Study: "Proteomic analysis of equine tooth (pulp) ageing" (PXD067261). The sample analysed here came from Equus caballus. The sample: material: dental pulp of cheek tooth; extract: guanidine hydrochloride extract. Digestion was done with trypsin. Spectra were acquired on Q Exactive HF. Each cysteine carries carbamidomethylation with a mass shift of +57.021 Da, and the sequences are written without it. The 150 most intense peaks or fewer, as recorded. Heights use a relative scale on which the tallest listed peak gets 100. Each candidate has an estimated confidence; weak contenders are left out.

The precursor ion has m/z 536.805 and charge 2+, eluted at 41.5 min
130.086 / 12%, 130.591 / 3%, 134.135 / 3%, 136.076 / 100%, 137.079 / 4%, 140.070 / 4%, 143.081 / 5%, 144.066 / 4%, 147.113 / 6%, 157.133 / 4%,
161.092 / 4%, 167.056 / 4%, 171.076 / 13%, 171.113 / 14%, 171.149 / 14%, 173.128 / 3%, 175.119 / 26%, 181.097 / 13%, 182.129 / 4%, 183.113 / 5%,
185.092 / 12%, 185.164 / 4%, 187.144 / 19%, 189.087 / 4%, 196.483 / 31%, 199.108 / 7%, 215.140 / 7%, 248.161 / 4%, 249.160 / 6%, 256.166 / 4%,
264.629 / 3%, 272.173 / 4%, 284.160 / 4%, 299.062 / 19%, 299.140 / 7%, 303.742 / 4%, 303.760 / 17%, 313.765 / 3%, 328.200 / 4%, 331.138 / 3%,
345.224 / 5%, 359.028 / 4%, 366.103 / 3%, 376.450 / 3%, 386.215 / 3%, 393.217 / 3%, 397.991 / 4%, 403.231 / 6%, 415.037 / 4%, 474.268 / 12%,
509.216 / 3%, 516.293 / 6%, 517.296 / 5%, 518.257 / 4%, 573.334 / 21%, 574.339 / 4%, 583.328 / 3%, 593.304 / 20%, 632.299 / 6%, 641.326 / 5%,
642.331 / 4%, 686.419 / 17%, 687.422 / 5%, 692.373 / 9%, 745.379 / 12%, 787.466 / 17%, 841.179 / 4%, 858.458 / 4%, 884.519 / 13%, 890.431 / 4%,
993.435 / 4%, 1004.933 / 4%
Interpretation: STPTLVEIGR
How sure: confident, 99%
Modifications: none
Formula: C46H81N13O16
Bond coverage: 7 of 9
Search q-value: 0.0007
Protein: Albumin (ALB, P35747)
Location: 442-451
Species: Equus caballus
Precursor neutral mass: 1071.595 Da
Cleavage: one end was not made by the enzyme
Order not shown by the fragments: S1-T2, I8-G9
Assignments:
  161.092 a2
  171.076 b2-H2O
  175.119 y1
  189.087 b2
  328.200 y3-NH3
  345.224 y3
  474.268 y4
  573.334 y5
  574.339 y5 isotope
  686.419 y6
  687.422 y6 isotope
  787.466 y7
  884.519 y8